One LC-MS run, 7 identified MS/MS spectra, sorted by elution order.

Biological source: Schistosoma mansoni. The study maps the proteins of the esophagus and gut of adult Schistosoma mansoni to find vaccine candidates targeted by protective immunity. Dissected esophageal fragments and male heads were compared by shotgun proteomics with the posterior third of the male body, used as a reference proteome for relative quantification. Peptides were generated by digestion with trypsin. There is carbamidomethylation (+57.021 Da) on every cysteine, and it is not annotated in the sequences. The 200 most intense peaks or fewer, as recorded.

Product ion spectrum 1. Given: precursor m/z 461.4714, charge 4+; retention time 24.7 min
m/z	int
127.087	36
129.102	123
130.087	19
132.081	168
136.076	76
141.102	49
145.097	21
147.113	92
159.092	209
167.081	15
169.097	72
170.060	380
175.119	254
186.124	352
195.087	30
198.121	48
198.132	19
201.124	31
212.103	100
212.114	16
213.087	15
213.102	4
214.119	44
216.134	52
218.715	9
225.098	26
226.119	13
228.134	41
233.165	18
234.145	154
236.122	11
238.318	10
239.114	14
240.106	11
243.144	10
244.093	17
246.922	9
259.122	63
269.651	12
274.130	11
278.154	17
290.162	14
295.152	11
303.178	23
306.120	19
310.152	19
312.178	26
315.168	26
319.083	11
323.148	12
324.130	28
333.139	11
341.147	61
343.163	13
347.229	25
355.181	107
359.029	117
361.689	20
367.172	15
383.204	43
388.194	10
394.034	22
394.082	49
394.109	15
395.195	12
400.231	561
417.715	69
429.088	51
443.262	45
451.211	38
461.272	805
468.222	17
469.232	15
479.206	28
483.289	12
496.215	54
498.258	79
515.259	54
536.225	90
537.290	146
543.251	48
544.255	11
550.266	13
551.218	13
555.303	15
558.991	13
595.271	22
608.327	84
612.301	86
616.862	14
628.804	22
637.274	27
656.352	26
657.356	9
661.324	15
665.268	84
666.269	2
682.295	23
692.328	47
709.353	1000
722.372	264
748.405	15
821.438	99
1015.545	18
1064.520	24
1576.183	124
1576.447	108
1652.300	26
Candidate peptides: {"WATHGEPNEVNAHPQR": 0.99}
Backbone bonds with an ion: 9 of 15
Order not shown by the fragments: W1-E6, N8-E9
Fragment ions: 159.09 = immonium W | 175.12 = y1 | 303.18 = y2 | 306.12 = internal HGE-18 | 310.15 = internal ATH | 323.15 = internal NAH | 324.13 = internal HGE | 341.15 = internal EPN | 343.16 = internal NEV | 361.69 = y6^2 | 367.17 = internal ATHG | 383.20 = y3-17 | 400.23 = y3 | 537.29 = y4 | 608.33 = y5 | 682.30 = b6 | 722.37 = y6 | 821.44 = y7 | 1064.52 = y9

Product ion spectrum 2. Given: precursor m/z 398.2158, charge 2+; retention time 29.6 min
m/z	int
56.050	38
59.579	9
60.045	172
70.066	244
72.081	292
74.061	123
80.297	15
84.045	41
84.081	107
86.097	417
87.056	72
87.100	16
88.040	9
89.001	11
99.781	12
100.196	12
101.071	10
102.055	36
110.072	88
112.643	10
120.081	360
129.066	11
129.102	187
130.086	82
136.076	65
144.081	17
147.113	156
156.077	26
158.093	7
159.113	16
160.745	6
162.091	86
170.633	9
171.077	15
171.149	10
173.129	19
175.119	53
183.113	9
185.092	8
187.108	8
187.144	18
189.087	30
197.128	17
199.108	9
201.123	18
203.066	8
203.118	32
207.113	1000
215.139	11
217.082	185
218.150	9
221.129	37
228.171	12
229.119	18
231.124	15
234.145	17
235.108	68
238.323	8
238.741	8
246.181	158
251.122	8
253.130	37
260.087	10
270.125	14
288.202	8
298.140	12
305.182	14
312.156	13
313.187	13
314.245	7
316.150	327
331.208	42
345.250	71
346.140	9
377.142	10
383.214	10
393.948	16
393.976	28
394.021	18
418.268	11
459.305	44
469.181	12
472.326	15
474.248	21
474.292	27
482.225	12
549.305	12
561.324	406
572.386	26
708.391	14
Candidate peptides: {"SFSEVVK": 0.99}
Backbone bonds with an ion: 6 of 6
Order not shown by the fragments: none
Fragment ions: 60.05 = a1 | 72.08 = immonium V | 84.05 = immonium E-18 | 84.08 = immonium K-17 | 102.06 = immonium E | 120.08 = immonium F | 129.10 = y1-18 | 130.09 = y1-17 | 147.11 = y1 | 189.09 = internal SE-28 | 201.12 = internal EV-28 | 207.11 = a2 | 217.08 = internal SE | 228.17 = y2-18 | 229.12 = internal EV | 235.11 = b2 | 246.18 = y2 | 298.14 = internal SEV-18 | 316.15 = internal SEV | 345.25 = y3 | 474.29 = y4 | 561.32 = y5 | 708.39 = y6

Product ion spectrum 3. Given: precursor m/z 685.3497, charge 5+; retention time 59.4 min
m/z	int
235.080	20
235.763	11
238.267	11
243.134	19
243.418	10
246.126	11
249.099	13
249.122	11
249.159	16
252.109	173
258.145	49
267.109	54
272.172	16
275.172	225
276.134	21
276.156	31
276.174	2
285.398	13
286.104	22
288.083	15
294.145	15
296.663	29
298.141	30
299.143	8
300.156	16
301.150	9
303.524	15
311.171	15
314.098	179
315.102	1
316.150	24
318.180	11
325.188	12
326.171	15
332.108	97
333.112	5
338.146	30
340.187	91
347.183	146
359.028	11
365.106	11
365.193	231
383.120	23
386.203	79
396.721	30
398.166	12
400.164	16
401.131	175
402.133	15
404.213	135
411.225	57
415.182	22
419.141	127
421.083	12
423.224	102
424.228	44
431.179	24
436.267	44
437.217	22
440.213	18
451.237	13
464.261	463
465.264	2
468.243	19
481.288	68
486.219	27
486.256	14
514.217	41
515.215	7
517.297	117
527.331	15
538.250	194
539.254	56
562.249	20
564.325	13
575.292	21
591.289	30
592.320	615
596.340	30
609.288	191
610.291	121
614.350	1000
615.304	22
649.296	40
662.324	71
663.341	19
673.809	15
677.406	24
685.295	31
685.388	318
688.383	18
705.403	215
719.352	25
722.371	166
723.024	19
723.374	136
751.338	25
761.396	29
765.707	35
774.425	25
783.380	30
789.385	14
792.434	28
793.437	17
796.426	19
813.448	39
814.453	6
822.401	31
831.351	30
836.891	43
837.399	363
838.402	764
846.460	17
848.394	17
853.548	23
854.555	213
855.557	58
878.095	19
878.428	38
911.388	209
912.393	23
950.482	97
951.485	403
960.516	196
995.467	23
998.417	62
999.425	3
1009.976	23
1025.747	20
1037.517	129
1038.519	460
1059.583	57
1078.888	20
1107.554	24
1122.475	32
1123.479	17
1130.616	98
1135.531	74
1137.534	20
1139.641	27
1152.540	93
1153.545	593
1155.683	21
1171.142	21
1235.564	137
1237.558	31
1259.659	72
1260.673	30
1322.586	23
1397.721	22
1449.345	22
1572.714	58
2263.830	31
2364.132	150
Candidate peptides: {"HNLVQISPEVGEHFDPNIHEAVFQAPLEAGK": 0.98}
Backbone bonds with an ion: 15 of 30
Order not shown by the fragments: H1-N2, P8-H19, Q24-A25, A29-K31
Fragment ions: 235.08 = b2-17 | 243.13 = internal LE | 249.10 = internal EH-18 | 252.11 = b2 | 258.15 = y3-17 | 267.11 = internal EH | 275.17 = y3 | 276.13 = internal FQ | 276.17 = y3 13C | 296.66 = b5^2 | 300.16 = internal EAV | 318.18 = internal AVF | 325.19 = internal PNI | 326.17 = internal PEV | 338.15 = internal HEA | 340.19 = internal PLE | 347.18 = b3-18 | 365.19 = b3 | 386.20 = y4-18 | 396.72 = b7^2 | 400.16 = internal HFD | 404.21 = y4 | 411.23 = internal APLE | 415.18 = internal EVGE | 436.27 = a4 | 437.22 = internal HEAV | 440.21 = internal DPNI | 464.26 = b4 | 465.26 = b4 13C | 468.24 = internal PLEAG | 517.30 = y5 | 564.33 = a5 | 575.29 = b5-17 | 591.29 = internal PNIHE | 592.32 = b5 | 596.34 = y6-18 | 614.35 = y6 | 649.30 = internal PEVGEH | 662.32 = internal PNIHEA | 677.41 = a6 | 688.38 = b6-17 | 705.40 = b6 | 774.43 = b7-18 | 792.43 = b7 | 793.44 = b7 13C | 796.43 = y8-17 | 813.45 = y8 | 814.45 = y8 13C | 960.52 = y9 | 1059.58 = y10 | 1130.62 = y11 | 1259.66 = y12 | 1260.67 = y12 13C | 2364.13 = b21
Further peaks fit a co-eluting peptide: DTDSLDLADFEK (2+), giving 276.16 = y2 | 332.11 = b3 | 419.14 = b4 | 423.22 = y3 | 538.25 = y4 | 609.29 = y5 | 722.37 = y6 | 837.40 = y7 | 950.48 = y8 | 1037.52 = y9 | 1152.54 = y10

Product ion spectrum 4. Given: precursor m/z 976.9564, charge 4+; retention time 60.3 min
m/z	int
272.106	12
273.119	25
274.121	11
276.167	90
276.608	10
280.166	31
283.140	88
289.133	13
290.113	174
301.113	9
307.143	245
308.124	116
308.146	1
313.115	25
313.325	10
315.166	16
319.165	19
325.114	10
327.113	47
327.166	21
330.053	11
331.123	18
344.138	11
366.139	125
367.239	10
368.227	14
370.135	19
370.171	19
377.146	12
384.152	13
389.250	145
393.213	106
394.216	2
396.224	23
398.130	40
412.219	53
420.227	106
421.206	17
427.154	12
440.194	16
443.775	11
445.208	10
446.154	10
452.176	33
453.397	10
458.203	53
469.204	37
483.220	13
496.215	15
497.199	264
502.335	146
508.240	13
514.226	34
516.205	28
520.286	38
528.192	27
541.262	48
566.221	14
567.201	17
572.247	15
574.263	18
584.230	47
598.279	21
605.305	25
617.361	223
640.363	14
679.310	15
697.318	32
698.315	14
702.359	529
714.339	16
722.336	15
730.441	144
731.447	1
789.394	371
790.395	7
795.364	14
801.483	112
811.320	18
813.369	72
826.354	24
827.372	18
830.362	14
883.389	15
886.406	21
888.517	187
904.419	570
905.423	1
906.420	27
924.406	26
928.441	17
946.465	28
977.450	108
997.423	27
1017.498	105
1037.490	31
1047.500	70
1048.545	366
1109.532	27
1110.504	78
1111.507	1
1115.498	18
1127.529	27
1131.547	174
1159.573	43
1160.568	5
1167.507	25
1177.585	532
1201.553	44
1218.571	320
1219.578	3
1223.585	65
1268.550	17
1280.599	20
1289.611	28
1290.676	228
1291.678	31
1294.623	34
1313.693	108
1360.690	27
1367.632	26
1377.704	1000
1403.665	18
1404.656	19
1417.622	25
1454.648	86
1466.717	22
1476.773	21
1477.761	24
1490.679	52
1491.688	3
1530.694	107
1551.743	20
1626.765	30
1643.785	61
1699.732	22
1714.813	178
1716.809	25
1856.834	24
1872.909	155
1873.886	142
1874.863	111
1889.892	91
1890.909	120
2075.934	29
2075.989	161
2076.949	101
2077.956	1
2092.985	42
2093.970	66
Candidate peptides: {"YSGLSVDTNDDHLLLACPSINESNASNIDSPGQICK": 0.99}
Backbone bonds with an ion: 21 of 35
Order not shown by the fragments: Y1-G3, V6-D7, T8-L13, P18-E22, G32-Q33, C35-K36
Fragment ions: 273.12 = internal SNA | 274.12 = internal SNA 13C | 283.14 = internal PGQ | 289.13 = y2-18 | 290.11 = b3-18 | 307.14 = y2 | 308.12 = b3 | 308.15 = y2 13C | 313.12 = internal DTN-18 | 315.17 = internal SIN | 331.12 = internal DTN | 370.17 = internal SPGQ | 393.21 = a4 | 394.22 = a4 13C | 396.22 = internal PGQI | 412.22 = internal PSIN | 420.23 = y3 | 421.21 = b4 | 446.15 = internal DTND | 458.20 = internal CPSI | 508.24 = b5 | 541.26 = internal PSINE | 605.31 = y5 | 702.36 = y6 | 722.34 = b7 | 789.39 = y7 | 790.40 = y7 13C | 886.41 = y8-18 | 904.42 = y8 | 905.42 = y8 13C | 1017.50 = y9 | 1131.55 = y10 | 1201.55 = y11-17 | 1218.57 = y11 | 1219.58 = y11 13C | 1289.61 = y12 | 1403.67 = y13 | 1417.62 = b13 | 1490.68 = y14 | 1491.69 = y14 13C | 1530.69 = b14 | 1626.77 = b15-17 | 1643.79 = b15 | 1714.81 = b16 | 1856.83 = b17-18 | 1874.86 = b17

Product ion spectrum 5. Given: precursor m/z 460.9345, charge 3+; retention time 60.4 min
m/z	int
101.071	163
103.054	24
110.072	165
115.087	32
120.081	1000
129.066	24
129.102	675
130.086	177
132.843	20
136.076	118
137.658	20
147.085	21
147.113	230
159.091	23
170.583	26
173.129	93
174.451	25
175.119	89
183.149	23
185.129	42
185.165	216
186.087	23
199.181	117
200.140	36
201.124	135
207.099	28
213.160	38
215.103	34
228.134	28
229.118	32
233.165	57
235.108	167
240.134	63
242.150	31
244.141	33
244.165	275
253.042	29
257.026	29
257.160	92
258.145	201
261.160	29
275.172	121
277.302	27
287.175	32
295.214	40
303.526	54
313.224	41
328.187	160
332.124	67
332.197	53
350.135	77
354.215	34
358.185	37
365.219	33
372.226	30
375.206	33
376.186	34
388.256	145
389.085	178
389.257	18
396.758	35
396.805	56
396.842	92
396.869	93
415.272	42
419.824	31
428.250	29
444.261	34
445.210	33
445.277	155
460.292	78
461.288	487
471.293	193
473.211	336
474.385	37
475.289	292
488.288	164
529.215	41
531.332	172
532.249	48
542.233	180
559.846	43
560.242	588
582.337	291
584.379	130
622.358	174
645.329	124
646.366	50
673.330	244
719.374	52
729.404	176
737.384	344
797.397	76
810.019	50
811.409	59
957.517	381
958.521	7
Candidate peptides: {"AKIAFLDFSLQK": 0.99}
Backbone bonds with an ion: 9 of 11
Order not shown by the fragments: A1-K2, A4-F5
Fragment ions: 101.07 = immonium Q | 120.08 = immonium F | 129.10 = y1-18 | 130.09 = y1-17 | 147.11 = y1 | 200.14 = b2 | 257.16 = b5-18^2 | 258.15 = y2-17 | 275.17 = y2 | 295.21 = b3-18 | 313.22 = b3 | 332.12 = internal DFS-18 | 332.20 = internal IAF | 350.14 = internal DFS | 376.19 = internal FLD | 388.26 = y3 | 389.26 = y3 13C | 460.29 = internal KIAF | 475.29 = y4 | 531.33 = b5 | 622.36 = y5 | 719.37 = y6-18 | 737.38 = y6
Further peaks fit a co-eluting peptide: SRNDSIIVDLFHGQLK (4+), giving 244.14 = b2 | 358.19 = b3 | 445.28 = y4 | 473.21 = b4 | 560.24 = b5 | 582.34 = y5 | 673.33 = b6 | 729.40 = y6 | 957.52 = y8

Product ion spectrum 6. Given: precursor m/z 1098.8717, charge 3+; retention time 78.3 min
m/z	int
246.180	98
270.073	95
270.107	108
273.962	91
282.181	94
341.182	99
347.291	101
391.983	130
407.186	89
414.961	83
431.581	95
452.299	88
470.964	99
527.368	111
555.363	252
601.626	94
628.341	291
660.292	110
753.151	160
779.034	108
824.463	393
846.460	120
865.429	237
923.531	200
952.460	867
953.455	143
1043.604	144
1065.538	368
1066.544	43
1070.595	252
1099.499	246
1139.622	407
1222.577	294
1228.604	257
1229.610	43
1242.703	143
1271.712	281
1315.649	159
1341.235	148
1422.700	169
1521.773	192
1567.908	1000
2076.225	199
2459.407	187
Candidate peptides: {"RVTVVGPDVFSIGDTSDFSSYISGGMCTLVK": 0.90}
Backbone bonds with an ion: 10 of 30
Order not shown by the fragments: R1-V5, G6-D8, S11-S19, G24-L29, V30-K31
Fragment ions: 246.18 = y2 | 270.11 = internal GPD | 527.37 = a5 | 555.36 = b5 | 824.46 = b8 | 865.43 = y8 | 923.53 = b9 | 952.46 = y9 | 953.46 = y9 13C | 1065.54 = y10 | 1066.54 = y10 13C | 1070.60 = b10 | 1139.62 = b11-18 | 1228.60 = y11 | 1229.61 = y11 13C | 1315.65 = y12

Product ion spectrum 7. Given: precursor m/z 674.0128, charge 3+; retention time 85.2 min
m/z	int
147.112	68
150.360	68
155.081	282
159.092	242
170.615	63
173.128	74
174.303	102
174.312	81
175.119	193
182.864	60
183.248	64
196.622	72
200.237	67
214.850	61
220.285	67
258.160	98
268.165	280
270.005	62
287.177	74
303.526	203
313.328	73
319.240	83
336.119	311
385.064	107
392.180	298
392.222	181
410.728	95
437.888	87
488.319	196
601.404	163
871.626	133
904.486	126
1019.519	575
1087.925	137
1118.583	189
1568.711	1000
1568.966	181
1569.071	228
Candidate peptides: {"GDYIPGLWVDGMDILTVR": 0.90}
Backbone bonds with an ion: 7 of 17
Order not shown by the fragments: G1-Y3, I4-W8, G11-D13, L15-V17
Fragment ions: 159.09 = immonium W | 175.12 = y1 | 268.17 = internal IPG | 336.12 = b3 | 392.18 = internal DYI | 488.32 = y4 | 601.40 = y5 | 904.49 = y8 | 1019.52 = y9 | 1118.58 = y10